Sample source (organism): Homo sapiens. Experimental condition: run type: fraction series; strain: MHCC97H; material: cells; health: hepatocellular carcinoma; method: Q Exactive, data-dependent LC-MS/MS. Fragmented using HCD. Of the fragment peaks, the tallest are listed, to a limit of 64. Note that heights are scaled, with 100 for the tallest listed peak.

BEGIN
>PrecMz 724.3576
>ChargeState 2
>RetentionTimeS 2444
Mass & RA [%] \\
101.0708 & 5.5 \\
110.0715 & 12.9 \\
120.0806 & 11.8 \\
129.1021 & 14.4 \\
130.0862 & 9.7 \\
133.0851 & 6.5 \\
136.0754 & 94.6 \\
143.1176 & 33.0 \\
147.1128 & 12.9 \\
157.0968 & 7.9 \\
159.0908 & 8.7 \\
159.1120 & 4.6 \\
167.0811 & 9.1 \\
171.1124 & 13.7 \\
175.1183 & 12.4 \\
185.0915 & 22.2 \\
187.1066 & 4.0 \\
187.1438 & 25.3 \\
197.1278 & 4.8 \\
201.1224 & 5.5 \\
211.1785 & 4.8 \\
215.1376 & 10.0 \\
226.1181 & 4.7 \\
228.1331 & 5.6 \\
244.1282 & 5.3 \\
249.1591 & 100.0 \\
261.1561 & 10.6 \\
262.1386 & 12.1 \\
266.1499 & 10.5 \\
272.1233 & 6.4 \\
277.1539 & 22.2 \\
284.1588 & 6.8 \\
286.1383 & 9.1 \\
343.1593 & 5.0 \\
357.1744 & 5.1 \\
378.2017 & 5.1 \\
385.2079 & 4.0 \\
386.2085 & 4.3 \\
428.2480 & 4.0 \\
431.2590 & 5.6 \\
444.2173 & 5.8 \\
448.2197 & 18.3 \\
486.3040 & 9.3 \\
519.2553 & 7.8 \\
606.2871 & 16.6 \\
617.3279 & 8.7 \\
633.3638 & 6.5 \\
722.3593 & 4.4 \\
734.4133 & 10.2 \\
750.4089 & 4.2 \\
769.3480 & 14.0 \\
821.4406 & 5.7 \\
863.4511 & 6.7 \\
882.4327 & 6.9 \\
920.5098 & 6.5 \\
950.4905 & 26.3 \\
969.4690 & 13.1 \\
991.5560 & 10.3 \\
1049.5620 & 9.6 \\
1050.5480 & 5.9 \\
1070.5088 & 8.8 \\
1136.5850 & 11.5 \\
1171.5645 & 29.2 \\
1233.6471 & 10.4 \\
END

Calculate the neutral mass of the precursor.
It comes to 1446.701 Da, via (m/z − 1.00728) × 2.

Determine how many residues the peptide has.
12 amino acid residues.

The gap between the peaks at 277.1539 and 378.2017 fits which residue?
The interval measures 101.0478 and matches threonine (T), residue mass 101.0477.

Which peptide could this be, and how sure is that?
YITTSLYSAWDK
Certainty: 0.99

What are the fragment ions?
* 147.1128 = y1+
* 262.1386 = y2+
* 448.2197 = y3+
* 519.2553 = y4+
* 606.2871 = y5+
* 769.3480 = y6+
* 882.4327 = y7+
* 969.4690 = y8+
* 1070.5088 = y9+
* 1171.5645 = y10+
* 277.1539 = b2+
* 378.2017 = b3+
* 129.1021 = y1-H2O+
* 130.0862 = y1-NH3+
* 244.1282 = y2-H2O+
* 249.1591 = a2+
* 201.1224 = internal SL
* 136.0754 = imm Y
* 159.0908 = imm W
Further peaks fit a co-eluting peptide: TLPSVSETFPTLR [z=2] - y1+ 175.1183, b2+ 215.1376, y4+ 486.3040, y6+ 734.4133, y8+ 950.4905, y9+ 1049.5620, y10+ 1136.5850, y11+ 1233.6471